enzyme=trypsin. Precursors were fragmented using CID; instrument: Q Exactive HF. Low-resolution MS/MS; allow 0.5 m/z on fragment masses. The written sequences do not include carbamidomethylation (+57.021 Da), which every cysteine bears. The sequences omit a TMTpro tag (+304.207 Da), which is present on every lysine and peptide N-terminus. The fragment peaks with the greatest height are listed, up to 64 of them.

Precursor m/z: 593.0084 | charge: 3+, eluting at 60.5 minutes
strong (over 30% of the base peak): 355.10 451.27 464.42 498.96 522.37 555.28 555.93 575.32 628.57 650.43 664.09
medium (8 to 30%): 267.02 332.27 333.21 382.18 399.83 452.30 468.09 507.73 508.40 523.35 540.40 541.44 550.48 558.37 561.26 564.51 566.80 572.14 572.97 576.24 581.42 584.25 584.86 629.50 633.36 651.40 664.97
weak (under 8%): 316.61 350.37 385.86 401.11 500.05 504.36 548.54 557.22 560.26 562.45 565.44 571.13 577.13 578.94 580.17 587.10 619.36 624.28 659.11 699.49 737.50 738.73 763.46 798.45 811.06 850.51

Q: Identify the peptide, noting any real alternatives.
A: GHEAVESLQAK (very strong, 99%)

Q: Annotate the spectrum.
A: b5^2 at 399.83 | y1 at 451.27 | y1 M+1 at 452.30 | b6^2 at 464.42 | y2-H2O at 504.36 | b7^2 at 507.73 | y2 at 522.37 | y2 M+1 at 523.35 | b8-H2O^2 at 555.28 | b8^2 at 564.51 | y8^2 at 575.32 | b9^2 at 628.57 | y3-NH3 at 633.36 | y3 at 650.43 | y3 M+1 at 651.40 | b10^2 at 664.09 | y4 at 763.46 | b5 at 798.45 | y5 at 850.51

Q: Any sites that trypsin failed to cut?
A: Zero.

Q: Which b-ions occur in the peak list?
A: b5, b6, b7, b8, b9 and b10.